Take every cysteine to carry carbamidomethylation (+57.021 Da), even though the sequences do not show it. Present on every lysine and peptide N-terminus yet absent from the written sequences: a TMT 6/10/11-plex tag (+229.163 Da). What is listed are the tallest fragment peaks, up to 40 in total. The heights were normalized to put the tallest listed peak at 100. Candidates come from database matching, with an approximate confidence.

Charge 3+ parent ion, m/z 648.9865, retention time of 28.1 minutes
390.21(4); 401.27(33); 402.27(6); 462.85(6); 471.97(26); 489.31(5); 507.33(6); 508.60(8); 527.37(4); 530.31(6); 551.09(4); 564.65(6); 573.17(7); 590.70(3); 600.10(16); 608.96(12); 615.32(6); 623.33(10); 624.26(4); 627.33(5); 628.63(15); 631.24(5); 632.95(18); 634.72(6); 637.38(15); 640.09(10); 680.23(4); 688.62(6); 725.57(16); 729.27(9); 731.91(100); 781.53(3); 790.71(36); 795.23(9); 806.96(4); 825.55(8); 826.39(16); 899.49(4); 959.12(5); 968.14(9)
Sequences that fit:
1. IEEAGTEQEGGPQGGTR: fairly confident, 90%
Elemental formula: C76[13C]4H130N23[15N]O32
Calculated mass: 1943.9388 Da
Explained intensity: 21%
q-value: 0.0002
From protein: KN motif and ankyrin repeat domain-containing protein 4 (KANK4, Q5T7N3)
Precursor neutral mass: 1943.938 Da
Order not shown by the fragments: I1-E2, E3-G11, P12-Q13, G15-R17
Fragment ions: 390.21 [y4+]; 615.32 [y6+]; 471.97 [b2+]; 806.96 [b14++]; 826.39 [b15-H2O++]; 573.17 [a3+]; 608.96 [b9++ or y12++]; 637.38 [y13++ or b10++]; 729.27 [y8+ or b5+]

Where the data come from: The sample was prepared from Homo sapiens. Sample conditions: run type: fraction series; material: hiPSC-derived pancreatic endocrine cells and adult pancreatic islets (mixed in TMT pool); extract: basic pH reversed-phase peptide fraction. Cleaved with trypsin. The spectra come from Orbitrap Fusion, and fragmentation was by CID. Expect fragment mass errors of up to 0.5 m/z.